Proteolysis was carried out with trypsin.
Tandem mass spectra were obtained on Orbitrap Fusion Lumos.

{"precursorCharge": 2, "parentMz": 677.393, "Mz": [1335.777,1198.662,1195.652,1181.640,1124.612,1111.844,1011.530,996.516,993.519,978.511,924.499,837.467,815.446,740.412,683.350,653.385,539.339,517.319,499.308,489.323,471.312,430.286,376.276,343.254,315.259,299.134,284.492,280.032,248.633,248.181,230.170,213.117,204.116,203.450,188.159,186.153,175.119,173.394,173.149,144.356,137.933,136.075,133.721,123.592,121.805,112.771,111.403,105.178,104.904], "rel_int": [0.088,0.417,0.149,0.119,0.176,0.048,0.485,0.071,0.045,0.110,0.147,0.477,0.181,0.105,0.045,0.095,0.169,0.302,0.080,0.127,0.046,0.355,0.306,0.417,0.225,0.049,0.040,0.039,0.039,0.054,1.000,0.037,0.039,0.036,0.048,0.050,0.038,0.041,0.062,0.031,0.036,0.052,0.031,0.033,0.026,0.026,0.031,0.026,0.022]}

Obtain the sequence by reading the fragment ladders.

For precursor m/z 677.393 and charge 2+: neutral mass 1352.771 Da.

y ladder (C-terminus first), start = water + proton (19.018):
y1 376.276: +357.258 = K(+229.16)
y2 539.339: +163.063 = Y
y3 653.385: +114.046 = N
y4 740.412: +87.027 = S
y5 837.467: +97.055 = P
y6 924.499: +87.032 = S
y7 1011.530: +87.031 = S
Last y ion to MH+: 342.25 = L/I with the terminal +229.16

b ions: N-terminus first, starting mass one proton (1.007):
b1 343.254: +342.247 = L/I with the terminal +229.16
b2 430.286: +87.032 = S
b3 517.319: +87.033 = S
b ion 815.446: +298.127 = residues not identified by this step
b ion 978.511: +163.065 = Y
MH+ - H2O - last b ion: 357.26 = K(+229.16)

With a calculated mass of 1352.771 Da, (tmt)-LSSPSNYK(tmt) is the matched peptide. The steps do not tell L from I, so the letters chosen there are not shown by the ladders.

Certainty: 99%
Peak labels: y(1) (376.276); y(2) (539.339); y(3) (653.385); y(4) (740.412); y(5) (837.467); y(6) (924.499); y(7) (1011.530); b(1) (343.254); b(2) (430.286); b(3) (517.319); b(6) (815.446); b(7) (978.511); y(7)-H2O (993.519); b(3)-H2O (499.308); a(1) (315.259); a(3) (489.323); internal PSN (299.134); Imm-Y (136.075); whole tag (230.170)